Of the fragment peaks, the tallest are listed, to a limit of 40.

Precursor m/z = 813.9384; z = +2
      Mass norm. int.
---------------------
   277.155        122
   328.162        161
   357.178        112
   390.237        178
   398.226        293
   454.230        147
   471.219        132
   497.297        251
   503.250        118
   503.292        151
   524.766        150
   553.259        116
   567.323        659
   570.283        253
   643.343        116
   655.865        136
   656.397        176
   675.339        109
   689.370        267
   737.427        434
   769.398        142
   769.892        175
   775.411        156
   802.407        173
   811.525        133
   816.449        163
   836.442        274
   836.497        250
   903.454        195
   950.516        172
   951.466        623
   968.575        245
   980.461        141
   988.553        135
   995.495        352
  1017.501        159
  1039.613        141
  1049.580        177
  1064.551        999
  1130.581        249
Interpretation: [Acetyl]-LLEVLNTPSESVQR
P(correct): 40%
Competing matches: something else (60%)
Precursor neutral mass: 1625.862 Da
Marked peaks: {"b3": 398.226, "b4": 497.297, "y10": 1130.581, "y8": 903.454, "y7": 802.407, "y9": 1017.501}

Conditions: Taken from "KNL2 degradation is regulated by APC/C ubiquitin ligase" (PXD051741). In terms of species, the sample is from Arabidopsis thaliana. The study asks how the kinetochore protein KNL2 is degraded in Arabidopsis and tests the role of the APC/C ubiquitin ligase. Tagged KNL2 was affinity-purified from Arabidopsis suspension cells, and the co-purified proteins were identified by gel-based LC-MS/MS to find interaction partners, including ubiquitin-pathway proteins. The sample: extract: IgG bead affinity purification, in-gel tryptic digest. The proteins were cleaved with trypsin. Note that the instrument was maXis.